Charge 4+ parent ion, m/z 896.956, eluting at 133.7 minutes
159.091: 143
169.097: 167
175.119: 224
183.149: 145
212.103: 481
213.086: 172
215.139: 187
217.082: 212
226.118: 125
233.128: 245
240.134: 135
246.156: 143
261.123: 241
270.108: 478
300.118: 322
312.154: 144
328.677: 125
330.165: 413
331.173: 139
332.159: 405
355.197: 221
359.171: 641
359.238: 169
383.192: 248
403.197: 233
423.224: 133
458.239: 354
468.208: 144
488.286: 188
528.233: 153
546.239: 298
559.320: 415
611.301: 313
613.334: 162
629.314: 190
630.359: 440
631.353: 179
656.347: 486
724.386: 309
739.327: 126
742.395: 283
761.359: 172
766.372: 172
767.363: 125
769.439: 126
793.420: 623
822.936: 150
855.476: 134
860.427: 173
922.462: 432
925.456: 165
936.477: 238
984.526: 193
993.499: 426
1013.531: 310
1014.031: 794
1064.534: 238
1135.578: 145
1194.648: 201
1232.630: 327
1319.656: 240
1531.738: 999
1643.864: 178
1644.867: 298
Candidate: ITIDEGIIEPLPYAAPNFVPDSPAAAEYAAEIAR (0.98)
PTMs: none | Calculated monoisotopic mass: 3583.8086 Da | Share of listed intensity explained: 65% | Bond coverage: 20 of 33 | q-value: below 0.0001 | Protein's organism: Ruegeria pomeroyi | Residues the ladder does not order: I1-T2, I3-G6, P10-L11, P12-V19, P20-D21
What each peak is: 175.12 is y1 +R, 246.16 is y2 +A, 359.24 is y3 +I, 488.29 is y4 +E, 559.32 is y5 +A, 630.36 is y6 +A, 793.42 is y7 +Y, 922.46 is y8 +E, 993.50 is y9 +A, 1064.53 is y10 +A, 1135.58 is y11 +A, 1232.63 is y12 +P, 1319.66 is y13 +S, 1531.74 is y15 +PD, 766.37 is y15^2, 215.14 is b2 +IT, 629.31 is b6, 742.40 is b7 +I, 855.48 is b8 +I, 984.53 is b9 +E, 1194.65 is b11 +PL, 613.33 is y6-NH3, 611.30 is b6-H2O, 724.39 is b7-H2O, 169.10 is internal AP, 212.10 is internal PN, 213.09 is internal PD, 233.13 is internal PY-CO, 240.13 is internal AAP, 261.12 is internal PY, 300.12 is internal PDS, 312.15 is internal VPD, 330.17 is internal TID, 332.16 is internal PYA, 359.17 is internal PNF, 403.20 is internal PYAA, 458.24 is internal PNFV, 468.21 is internal PDSPA

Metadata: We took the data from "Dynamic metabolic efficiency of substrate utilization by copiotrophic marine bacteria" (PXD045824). The study covers Alteromonas macleodii and Ruegeria pomeroyi DSS-3. Digest: trypsin. Spectra from Orbitrap Fusion.